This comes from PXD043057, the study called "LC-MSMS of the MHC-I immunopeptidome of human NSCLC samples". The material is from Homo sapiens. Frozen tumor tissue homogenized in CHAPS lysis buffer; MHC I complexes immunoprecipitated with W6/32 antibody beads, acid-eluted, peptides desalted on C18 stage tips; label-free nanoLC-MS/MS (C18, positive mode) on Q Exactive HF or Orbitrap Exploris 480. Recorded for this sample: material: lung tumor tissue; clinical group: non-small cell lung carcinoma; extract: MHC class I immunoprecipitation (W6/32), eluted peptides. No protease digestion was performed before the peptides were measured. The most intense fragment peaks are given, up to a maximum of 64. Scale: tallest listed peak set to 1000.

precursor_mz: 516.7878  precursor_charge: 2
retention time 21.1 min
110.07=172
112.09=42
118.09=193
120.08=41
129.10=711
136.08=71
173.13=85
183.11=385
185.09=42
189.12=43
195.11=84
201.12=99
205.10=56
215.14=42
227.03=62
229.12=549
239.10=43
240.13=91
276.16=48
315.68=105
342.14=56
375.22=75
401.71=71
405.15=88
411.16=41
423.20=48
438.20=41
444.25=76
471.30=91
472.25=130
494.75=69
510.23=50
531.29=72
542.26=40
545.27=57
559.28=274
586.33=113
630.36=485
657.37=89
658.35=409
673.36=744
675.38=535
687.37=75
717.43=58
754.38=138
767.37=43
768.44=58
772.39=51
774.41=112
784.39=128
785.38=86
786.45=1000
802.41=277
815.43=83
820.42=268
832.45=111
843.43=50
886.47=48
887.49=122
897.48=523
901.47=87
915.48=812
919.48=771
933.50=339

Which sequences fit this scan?
ISDRSVKEV, probability 99%

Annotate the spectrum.
118.09: y1 +V; 375.22: y3 +KE; 717.43: y6 +RSV; 832.45: y7 +D; 919.48: y8 +S; 201.12: b2 +IS; 472.25: b4 +DR; 559.28: b5 +S; 658.35: b6 +V; 786.45: b7 +K; 915.48: b8 +E; 229.12: y2-H2O; 901.47: y8-H2O; 183.11: b2-H2O; 542.26: b5-NH3; 768.44: b7-H2O; 897.48: b8-H2O; 173.13: a2; 531.29: a5; 630.36: a6; 887.49: a8; 471.30: internal-RSVK; 112.09: immonium R-NH3

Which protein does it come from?
Probable E3 ubiquitin-protein ligase HERC3 (HERC3, Q15034), residues 31 to 39.